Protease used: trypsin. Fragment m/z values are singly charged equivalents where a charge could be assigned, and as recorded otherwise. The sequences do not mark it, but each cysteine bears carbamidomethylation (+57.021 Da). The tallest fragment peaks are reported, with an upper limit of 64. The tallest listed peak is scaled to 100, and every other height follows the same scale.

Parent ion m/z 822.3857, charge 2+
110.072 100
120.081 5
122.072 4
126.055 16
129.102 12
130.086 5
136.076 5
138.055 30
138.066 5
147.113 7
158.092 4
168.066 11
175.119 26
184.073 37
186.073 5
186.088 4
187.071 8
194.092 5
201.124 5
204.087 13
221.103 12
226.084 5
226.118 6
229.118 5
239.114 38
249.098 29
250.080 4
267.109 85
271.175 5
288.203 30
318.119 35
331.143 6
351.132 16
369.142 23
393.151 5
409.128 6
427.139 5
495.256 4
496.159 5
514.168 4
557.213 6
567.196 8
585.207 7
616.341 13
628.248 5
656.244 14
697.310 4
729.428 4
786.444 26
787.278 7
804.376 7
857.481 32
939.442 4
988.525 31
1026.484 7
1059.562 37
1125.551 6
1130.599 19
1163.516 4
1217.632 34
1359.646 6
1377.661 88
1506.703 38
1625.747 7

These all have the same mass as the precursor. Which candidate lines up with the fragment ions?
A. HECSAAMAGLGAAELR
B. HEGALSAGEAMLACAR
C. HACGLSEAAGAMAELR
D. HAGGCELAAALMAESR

Candidate A, HECSAAMAGLGAAELR.

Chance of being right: 0.99
Interpreted peaks: [(110.07, "imm(H)"), (158.09, "y1-NH3"), (175.12, "y1"), (239.11, "a2"), (249.10, "b2-H2O"), (267.11, "b2"), (271.18, "y2-NH3"), (288.20, "y2"), (331.14, "internal-AMAG"), (409.13, "b3-H2O"), (427.14, "b3"), (496.16, "b4-H2O"), (514.17, "b4"), (557.21, "a5"), (567.20, "b5-H2O"), (585.21, "b5"), (616.34, "y6"), (628.25, "a6"), (656.24, "b6"), (729.43, "y7"), (786.44, "y8"), (857.48, "y9"), (988.53, "y10"), (1059.56, "y11"), (1130.60, "y12"), (1217.63, "y13"), (1359.65, "y14-H2O"), (1377.66, "y14"), (1506.70, "y15")]